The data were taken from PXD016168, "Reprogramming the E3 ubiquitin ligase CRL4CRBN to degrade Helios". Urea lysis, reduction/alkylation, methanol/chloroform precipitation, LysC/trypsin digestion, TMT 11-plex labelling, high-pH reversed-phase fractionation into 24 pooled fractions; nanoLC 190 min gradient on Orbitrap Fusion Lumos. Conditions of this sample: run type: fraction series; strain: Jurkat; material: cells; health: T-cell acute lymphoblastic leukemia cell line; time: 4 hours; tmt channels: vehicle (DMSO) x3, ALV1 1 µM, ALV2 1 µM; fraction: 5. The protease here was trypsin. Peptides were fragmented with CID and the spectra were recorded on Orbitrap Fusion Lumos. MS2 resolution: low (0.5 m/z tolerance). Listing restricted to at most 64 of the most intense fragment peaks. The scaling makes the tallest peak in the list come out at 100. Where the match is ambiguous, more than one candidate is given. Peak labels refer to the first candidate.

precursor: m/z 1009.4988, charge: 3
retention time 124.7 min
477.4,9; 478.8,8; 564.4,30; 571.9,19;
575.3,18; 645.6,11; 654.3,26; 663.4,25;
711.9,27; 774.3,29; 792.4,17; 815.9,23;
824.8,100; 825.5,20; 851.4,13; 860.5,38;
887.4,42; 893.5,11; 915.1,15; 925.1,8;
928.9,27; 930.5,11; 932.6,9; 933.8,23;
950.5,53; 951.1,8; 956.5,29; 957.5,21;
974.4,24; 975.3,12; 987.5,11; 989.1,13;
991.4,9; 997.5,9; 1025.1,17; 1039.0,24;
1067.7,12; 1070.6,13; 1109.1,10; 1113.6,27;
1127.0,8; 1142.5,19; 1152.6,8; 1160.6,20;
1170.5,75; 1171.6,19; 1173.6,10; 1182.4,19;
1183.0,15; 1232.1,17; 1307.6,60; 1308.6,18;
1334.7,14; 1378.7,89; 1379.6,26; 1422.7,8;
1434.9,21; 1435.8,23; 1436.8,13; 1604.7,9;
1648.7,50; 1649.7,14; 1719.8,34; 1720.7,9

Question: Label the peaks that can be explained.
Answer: 477.4 y2, 564.4 y3, 575.3 b3, 654.3 y10(2+) or b9(2+), 663.4 y4, 711.9 y11(2+), 774.3 b5, 792.4 y5, 815.9 y13-18(2+), 824.8 y13(2+), 851.4 b13-18(2+) or y14-18(2+), 860.5 y14(2+) or b13(2+), 887.4 b6, 893.5 y6, 925.1 y15-18(2+), 928.9 b14(2+), 932.6 y7-18, 933.8 y15(2+), 950.5 y7, 956.5 b7-18, 974.4 b7, 975.3 b7 iso1, 1039.0 b16(2+), 1067.7 b17(2+), 1070.6 y17(2+), 1109.1 b18-18(2+), 1113.6 y8, 1127.0 y18(2+), 1142.5 b8-18, 1152.6 y9-18, 1160.6 b8, 1170.5 y9, 1171.6 y9 iso1, 1173.6 b19-18(2+), 1232.1 b20(2+), 1307.6 y10 or b9, 1334.7 y22(2+), 1378.7 b10, 1379.6 b10 iso1, 1422.7 y11, 1604.7 b12, 1648.7 y13, 1649.7 y13 iso1, 1719.8 y14 or b13

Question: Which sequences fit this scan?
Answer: [TMT6plex]-ESEAQISWFAPEDHGYGTEVSTK[TMT6plex] [high, 99%]

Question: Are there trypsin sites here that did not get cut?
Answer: Count: 0.

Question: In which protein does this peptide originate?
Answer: ATP-dependent DNA/RNA helicase DHX36 (DHX36, Q9H2U1), residues 109 to 131.